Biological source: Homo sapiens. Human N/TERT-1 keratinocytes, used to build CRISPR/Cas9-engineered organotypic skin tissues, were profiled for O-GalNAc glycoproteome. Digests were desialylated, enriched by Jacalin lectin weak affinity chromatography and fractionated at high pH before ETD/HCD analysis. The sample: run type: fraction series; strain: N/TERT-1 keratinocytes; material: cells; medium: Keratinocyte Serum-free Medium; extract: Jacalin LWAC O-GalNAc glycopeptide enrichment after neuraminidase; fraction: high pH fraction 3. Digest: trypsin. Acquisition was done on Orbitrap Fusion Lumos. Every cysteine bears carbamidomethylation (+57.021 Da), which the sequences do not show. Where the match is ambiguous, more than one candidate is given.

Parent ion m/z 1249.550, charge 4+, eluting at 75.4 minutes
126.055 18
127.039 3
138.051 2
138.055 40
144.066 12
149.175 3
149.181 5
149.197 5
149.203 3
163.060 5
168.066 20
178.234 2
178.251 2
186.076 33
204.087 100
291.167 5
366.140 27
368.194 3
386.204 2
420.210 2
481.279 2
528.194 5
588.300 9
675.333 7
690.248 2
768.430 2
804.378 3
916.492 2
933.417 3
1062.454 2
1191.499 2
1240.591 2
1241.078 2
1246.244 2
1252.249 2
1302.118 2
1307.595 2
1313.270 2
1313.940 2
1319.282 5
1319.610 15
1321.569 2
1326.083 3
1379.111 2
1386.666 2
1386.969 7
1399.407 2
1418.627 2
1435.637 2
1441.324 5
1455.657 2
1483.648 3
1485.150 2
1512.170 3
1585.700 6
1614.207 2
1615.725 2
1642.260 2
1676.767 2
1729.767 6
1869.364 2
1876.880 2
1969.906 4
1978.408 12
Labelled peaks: 138.055: oxonium HexNAc fragment, 144.066: oxonium HexNAc fragment, 168.066: oxonium HexNAc-2H2O, 186.076: oxonium HexNAc-H2O, 204.087: oxonium HexNAc, 291.167: y_3, 366.140: oxonium HexHexNAc, 368.194: b_4-H2O, 386.204: b_4, 420.210: y_4, 481.279: b_5-H2O, 528.194: oxonium Hex2HexNAc, 588.300: y_6, 675.333: y_7, 768.430: b_8-H2O, 804.378: y_8, 933.417: y_9, 1062.454: y_10, 1191.499: y_11, 1319.282: Y1+++, 1319.610: Y1+++ iso1, 1386.969: Y2+++, 1418.627: y_13, 1876.880: Y0++, 1978.408: Y1++
Top candidate: LGNTISSLFGGGTTPDAKENGTDTVQEEEESPAEGSK carrying about 1241 Da of N-glycan of unsettled composition, taking the precursor as the M+1 isotope peak
Posterior probability: 0.90